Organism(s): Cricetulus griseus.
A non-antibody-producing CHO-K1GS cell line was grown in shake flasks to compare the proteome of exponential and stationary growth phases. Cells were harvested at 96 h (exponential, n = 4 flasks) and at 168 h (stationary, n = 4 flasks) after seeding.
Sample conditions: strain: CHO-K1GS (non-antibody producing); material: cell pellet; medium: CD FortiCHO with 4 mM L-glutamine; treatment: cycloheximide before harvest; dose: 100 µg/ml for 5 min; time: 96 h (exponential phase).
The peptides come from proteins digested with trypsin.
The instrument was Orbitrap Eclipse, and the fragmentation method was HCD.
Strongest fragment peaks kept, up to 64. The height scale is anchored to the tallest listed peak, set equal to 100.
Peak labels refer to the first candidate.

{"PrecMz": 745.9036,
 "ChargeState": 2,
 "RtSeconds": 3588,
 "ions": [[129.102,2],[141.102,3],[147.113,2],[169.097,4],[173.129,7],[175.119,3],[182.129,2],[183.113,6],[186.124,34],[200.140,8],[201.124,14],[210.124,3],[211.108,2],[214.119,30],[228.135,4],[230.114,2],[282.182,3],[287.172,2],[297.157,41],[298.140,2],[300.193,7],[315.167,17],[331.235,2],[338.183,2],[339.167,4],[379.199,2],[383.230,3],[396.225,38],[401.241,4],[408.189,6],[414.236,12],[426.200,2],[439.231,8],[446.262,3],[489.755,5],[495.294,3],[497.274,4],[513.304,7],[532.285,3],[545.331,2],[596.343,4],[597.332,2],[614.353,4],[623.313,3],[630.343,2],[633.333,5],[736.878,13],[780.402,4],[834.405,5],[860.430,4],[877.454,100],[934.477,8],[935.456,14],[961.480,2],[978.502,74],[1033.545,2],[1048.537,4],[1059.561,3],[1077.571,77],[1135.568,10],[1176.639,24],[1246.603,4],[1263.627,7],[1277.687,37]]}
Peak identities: y(1) = 175.119, y(4) = 532.285, y(5) = 633.333, y(6) = 780.402, y(7) = 877.454, y(7)++ = 439.231, y(8) = 978.502, y(8)++ = 489.755, y(9) = 1077.571, y(10) = 1176.639, y(11) = 1277.687, b(2) = 214.119, b(3) = 315.167, b(4) = 414.236, b(5) = 513.304, b(6) = 614.353, y(7)-NH3 = 860.430, y(8)-NH3 = 961.480, y(9)-H2O = 1059.561, y(11)-H2O++ = 630.343, b(3)-H2O = 297.157, b(3)-NH3 = 298.140, b(4)-H2O = 396.225, b(5)-H2O = 495.294, b(6)-H2O = 596.343, a(2) = 186.124, a(3) = 287.172, int VT-CO = 173.129, int VT-H2O = 183.113, int VT = 201.124, int TQ = 230.114, int VTV-H2O = 282.182, int VTV = 300.193, int TVVT = 401.241
Match: NVTVVTPFTTQQR
How sure: 0.99
Alternative assignments: -
PTMs: none
Formula: C65H107N19O21
Measured neutral mass: 1489.793 Da
Order not shown by the fragments: N1-V2, T10-Q12
Probable co-eluting peptide: QVQSLTC(cam)EVDALK (2+, m/z 745.88): y(1) = 147.113, b(2) = 228.135, y(3) = 331.235, y(4) = 446.262, y(5) = 545.331, y(7) = 834.405, y(8) = 935.456, y(9) = 1048.537, y(10) = 1135.568, y(11) = 1263.627